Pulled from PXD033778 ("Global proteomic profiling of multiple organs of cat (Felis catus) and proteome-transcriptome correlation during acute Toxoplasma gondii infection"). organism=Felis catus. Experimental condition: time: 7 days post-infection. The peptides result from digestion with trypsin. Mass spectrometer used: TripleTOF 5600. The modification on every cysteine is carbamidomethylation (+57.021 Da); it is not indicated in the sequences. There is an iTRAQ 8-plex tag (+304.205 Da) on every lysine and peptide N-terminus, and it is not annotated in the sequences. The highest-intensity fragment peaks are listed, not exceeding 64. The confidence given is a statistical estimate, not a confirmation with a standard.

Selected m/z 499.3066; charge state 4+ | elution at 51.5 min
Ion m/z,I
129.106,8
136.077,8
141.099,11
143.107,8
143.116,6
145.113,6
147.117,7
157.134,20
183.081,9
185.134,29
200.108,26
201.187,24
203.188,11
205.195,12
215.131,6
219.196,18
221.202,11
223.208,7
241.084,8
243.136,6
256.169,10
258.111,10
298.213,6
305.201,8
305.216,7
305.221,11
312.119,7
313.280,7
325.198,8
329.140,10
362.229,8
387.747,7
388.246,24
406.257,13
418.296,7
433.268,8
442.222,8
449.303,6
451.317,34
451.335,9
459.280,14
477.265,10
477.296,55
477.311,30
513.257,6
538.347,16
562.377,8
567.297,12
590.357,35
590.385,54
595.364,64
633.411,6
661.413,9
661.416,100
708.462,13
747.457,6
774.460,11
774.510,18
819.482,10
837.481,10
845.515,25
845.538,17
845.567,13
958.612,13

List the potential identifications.
TALALAIAQELGSK [confident]

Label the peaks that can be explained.
y1	451.317
y2	538.347
y3	595.364
y4	708.462
b1	406.257
b2	477.296
b3	590.385
b4	661.416
b5	774.510
b6	845.538
b7	958.612
y5-H2O	819.482
b2-H2O	459.280
a2	449.303
a3	562.377
int LAL	298.213